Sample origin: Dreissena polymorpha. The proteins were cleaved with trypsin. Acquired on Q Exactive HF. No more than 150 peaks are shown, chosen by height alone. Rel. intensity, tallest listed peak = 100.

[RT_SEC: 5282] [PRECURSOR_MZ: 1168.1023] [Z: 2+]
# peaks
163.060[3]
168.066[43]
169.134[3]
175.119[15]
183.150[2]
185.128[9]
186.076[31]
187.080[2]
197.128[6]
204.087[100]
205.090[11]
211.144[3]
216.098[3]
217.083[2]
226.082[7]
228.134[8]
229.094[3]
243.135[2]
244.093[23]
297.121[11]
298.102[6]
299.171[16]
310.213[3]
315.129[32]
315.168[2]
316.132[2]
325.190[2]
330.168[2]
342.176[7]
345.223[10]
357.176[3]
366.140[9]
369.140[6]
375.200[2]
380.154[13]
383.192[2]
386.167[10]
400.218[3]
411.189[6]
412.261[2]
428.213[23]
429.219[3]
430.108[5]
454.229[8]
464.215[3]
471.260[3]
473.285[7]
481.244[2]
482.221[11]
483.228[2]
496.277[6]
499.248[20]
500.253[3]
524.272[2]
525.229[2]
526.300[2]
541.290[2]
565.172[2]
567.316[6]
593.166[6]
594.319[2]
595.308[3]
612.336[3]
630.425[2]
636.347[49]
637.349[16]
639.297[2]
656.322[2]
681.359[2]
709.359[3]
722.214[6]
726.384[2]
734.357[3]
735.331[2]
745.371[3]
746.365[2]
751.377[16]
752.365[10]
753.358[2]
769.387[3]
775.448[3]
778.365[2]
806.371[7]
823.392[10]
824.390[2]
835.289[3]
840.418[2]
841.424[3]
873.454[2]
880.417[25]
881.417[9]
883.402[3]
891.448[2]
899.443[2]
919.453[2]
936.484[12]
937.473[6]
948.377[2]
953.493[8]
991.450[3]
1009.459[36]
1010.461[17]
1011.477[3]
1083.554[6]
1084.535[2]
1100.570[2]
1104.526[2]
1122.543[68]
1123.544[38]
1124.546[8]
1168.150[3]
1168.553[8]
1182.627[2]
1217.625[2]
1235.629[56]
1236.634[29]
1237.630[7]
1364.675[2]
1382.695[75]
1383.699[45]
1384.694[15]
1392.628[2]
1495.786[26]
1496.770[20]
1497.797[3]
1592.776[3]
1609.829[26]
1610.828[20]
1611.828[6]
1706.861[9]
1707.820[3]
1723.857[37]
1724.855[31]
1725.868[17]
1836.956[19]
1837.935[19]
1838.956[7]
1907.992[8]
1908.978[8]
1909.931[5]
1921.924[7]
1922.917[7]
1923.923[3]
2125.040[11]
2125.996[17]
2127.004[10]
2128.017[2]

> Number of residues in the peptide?
Its length is 20 residues.

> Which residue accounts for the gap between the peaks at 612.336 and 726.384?
With a residue mass of 114.043, asparagine (N) matches the gap of 114.048.

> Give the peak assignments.
175.119 y1, 185.128 b2, 216.098 int NE-CO, 226.082 int NE-H2O, 228.134 int IN, 229.094 int NN, 243.135 int LE, 244.093 int NE, 297.121 int NEA-H2O, 299.171 b3, 315.129 int NEA, 316.132 int NEA iso1, 342.176 int LNN, 345.223 y3, 357.176 int INE, 375.200 int NLF, 400.218 a4, 411.189 b4-NH3, 428.213 b4, 429.219 b4 iso1, 471.260 a5, 473.285 y4, 481.244 b5-H2O, 482.221 b5-NH3, 483.228 b5-NH3 iso1, 499.248 b5, 500.253 b5 iso1, 594.319 b6-H2O, 595.308 b6-NH3, 612.336 b6, 636.347 y5, 637.349 y5 iso1, 709.359 b7-NH3, 726.384 b7, 734.357 y6-NH3, 751.377 y6, 823.392 b8-NH3, 824.390 b8-NH3 iso1, 840.418 b8, 880.417 y7, 881.417 y7 iso1, 936.484 b9-NH3, 953.493 b9, 991.450 y8-H2O, 1009.459 y8, 1010.461 y8 iso1, 1083.554 b10-NH3, 1100.570 b10, 1104.526 y9-H2O, 1122.543 y9, 1123.544 y9 iso1, 1124.546 y9 iso2, 1217.625 y10-H2O, 1235.629 y10, 1236.634 y10 iso1, 1237.630 y10 iso2, 1364.675 y11-H2O, 1382.695 y11, 1383.699 y11 iso1, 1384.694 y11 iso2, 1495.786 y12, 1592.776 y13-NH3, 1609.829 y13, 1610.828 y13 iso1, 1611.828 y13 iso2, 1706.861 y14-NH3, 1723.857 y14, 1724.855 y14 iso1, 1725.868 y14 iso2, 1836.956 y15, 1907.992 y16

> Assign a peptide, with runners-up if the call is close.
  AINEALNNLFILEEDYQGLR	0.99

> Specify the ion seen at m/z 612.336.
Ion b6 is the peak at m/z 612.336: the first 6 residues (AINEAL), charge 1+.